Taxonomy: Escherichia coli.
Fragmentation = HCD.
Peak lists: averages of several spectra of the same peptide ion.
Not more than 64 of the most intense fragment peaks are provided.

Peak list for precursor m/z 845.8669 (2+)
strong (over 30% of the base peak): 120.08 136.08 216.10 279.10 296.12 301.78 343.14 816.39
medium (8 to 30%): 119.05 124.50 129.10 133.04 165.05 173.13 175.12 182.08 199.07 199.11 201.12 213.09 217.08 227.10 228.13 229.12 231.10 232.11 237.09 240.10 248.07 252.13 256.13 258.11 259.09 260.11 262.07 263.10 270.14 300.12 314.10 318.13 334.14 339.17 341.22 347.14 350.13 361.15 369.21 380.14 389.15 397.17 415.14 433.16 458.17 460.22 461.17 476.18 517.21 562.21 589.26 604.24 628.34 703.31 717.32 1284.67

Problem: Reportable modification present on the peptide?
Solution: Yes - carbamidomethylation on C3.

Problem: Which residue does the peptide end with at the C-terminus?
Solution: Y = tyrosine.

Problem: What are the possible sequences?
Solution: ISC(cam)VEQVFDSETNY
P(correct): 0.99
Other possibilities: n/a

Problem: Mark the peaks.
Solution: imm F (120.08) | imm C(cam) (133.04) | imm Y (136.08) | a2 (173.13) | y1 (182.08) | b2 (201.12) | y2-17 (279.10) | y2 (296.12) | SET-18 internal (300.12) | SET internal (318.13) | b3-18 (343.14) | SC(cam)V internal (347.14) | FDS internal (350.13) | b3 (361.15) | y3-17 (380.14) | C(cam)VE internal (389.15) | y3 (397.17) | DSET internal (433.16) | b4 (460.22) | SC(cam)VE internal (476.18) | C(cam)VEQ internal (517.21) | b5 (589.26) | b6 (717.32) | b7 (816.39)

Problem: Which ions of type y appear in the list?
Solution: y1, y2 and y3.

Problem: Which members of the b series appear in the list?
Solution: b2, b3, b4, b5, b6 and b7.

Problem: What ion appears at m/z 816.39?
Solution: The peak at m/z 816.39 is assigned to b7, which represents the first 7 residues (ISCVEQV), charge 1+.